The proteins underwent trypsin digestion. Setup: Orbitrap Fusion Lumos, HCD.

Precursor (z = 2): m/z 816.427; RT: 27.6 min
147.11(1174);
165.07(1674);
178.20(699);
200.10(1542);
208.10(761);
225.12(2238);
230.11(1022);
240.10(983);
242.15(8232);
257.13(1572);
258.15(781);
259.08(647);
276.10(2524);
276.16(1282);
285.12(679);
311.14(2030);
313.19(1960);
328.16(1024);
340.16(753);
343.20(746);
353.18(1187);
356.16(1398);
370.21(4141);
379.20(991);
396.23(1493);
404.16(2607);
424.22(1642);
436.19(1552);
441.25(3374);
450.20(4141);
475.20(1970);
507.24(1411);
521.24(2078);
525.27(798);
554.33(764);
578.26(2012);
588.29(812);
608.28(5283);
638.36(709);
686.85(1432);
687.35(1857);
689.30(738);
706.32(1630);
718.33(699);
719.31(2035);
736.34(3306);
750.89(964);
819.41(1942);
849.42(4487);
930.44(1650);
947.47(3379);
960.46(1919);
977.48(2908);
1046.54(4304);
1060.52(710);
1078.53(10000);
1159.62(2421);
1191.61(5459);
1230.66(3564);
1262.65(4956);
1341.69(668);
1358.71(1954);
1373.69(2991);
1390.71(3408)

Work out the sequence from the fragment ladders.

Precursor: m/z 816.427; charge: 2+; neutral mass: 1630.839 Da.

The y-ion series, read from the C-terminus, with a start of 19.018 (water plus a proton):
y1 147.11: +128.09 = K
y2 276.16: +129.05 = E
y? 450.20: +174.04 = an unresolved gap
y? 521.24: +71.04 = A
y? 608.28: +87.04 = S
y? 736.34: +128.06 = Q
y? 849.42: +113.08 = L/I
y? 977.48: +128.06 = Q
y? 1078.53: +101.05 = T
y? 1191.61: +113.08 = L/I
y? 1262.65: +71.04 = A
y? 1390.71: +128.06 = Q
Subtract the last y ion from the whole peptide (MH+): 241.14 = a gap, perhaps L/I + Q

Reading from the N-terminal end, the b series starts at a proton (1.007):
b2 242.15: +241.14 = a gap, perhaps L/I + Q
b3 370.21: +128.06 = Q
b4 441.25: +71.04 = A
b5 554.33: +113.08 = L/I

What the steps support is <241.14>QALTQLQSA<174.04>EK; they leave the rest open. Any L could be I.

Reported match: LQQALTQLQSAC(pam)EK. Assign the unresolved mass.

- LQ: calculated 241.143, observed 241.14
- C(pam): calculated 174.046, observed 174.04
Peptide mass: 1630.835 Da (calculated).

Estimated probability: 90%
Peaks accounted for: y1 = 147.11, internal-QA = 200.10, b2-NH3 = 225.12, internal-TQ = 230.11, b2 = 242.15, internal-QQ = 257.13, y2-H2O = 258.15, y2 = 276.16, internal-QAL = 313.19, internal-QQA = 328.16, internal-LTQ = 343.20, b3-NH3 = 353.18, b3 = 370.21, b4-NH3 = 424.22, b4 = 441.25, y3 = 450.20, y4 = 521.24, b5 = 554.33, y5 = 608.28, y12-H2O++ = 686.85, y12-H2O++ 13C = 687.35, y6-H2O = 718.33, y6-NH3 = 719.31, y6 = 736.34, y13-H2O++ = 750.89, y7 = 849.42, y8-NH3 = 960.46, y8 = 977.48, y9-H2O = 1060.52, y9 = 1078.53, y10 = 1191.61, y11 = 1262.65, y12-NH3 = 1373.69, y12 = 1390.71